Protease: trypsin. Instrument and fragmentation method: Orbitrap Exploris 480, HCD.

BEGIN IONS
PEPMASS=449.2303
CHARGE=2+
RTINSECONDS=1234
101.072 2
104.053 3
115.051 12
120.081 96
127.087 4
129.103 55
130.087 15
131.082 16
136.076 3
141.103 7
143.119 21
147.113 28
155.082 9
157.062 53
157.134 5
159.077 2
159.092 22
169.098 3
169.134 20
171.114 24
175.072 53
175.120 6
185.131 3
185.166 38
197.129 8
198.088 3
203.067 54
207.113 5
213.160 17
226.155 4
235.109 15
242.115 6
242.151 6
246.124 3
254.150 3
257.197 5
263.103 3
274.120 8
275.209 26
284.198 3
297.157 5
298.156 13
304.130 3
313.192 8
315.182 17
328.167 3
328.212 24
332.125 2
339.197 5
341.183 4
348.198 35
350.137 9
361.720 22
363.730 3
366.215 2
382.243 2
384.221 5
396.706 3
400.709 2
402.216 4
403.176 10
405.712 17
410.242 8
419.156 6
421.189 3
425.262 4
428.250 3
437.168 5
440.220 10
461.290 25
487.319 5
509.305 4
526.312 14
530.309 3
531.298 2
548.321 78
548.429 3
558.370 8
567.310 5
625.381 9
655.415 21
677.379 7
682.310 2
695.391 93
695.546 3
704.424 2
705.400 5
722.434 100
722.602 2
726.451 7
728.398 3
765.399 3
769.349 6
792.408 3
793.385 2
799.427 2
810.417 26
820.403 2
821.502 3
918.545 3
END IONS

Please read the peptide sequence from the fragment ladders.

The precursor, m/z 449.2303 with charge state 2+, has neutral mass 896.446 Da.

y ladder (C-terminus first), start = water + proton (19.018):
y1 147.113: +128.095 = K
y2 275.209: +128.096 = K
y3 461.290: +186.081 = W
y4 548.321: +87.031 = S
y5 695.391: +147.070 = F
y6 810.417: +115.026 = D
Going from the last y ion to the whole peptide (MH+): 87.04 = S

b ladder, read from the N-terminal end, beginning with a proton (1.007):
b2 203.067: +202.060 = a gap that fits A + M, or C + V, or D + S (order open)
b3 350.137: +147.070 = F
b4 437.168: +87.031 = S
The gap from the last b ion to the whole peptide (MH+, less water) is 442.27, which corresponds to unidentified residues

Peptide: SDFSWKK | calculated mass: 896.439 Da.

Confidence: 0.99
Matched peaks:
  147.113 y1
  275.209 y2
  461.290 y3
  548.321 y4
  695.391 y5
  348.198 y5 2+
  810.417 y6
  405.712 y6 2+
  203.067 b2
  350.137 b3
  437.168 b4
  129.103 y1-H2O
  130.087 y1-NH3
  257.197 y2-H2O
  530.309 y4-H2O
  531.298 y4-NH3
  677.379 y5-H2O
  339.197 y5-H2O 2+
  792.408 y6-H2O
  793.385 y6-NH3
  396.706 y6-H2O 2+
  332.125 b3-H2O
  419.156 b4-H2O
  175.072 a2
  440.220 prec-H2O 2+
  207.113 int. FS-CO
  235.109 int. FS
  246.124 int. SW-CO
  263.103 int. DF
  274.120 int. SW
  315.182 int. WK
  402.216 int. SWK
  403.176 int. FSW-H2O
  421.189 int. FSW
  120.081 imm F
  159.092 imm W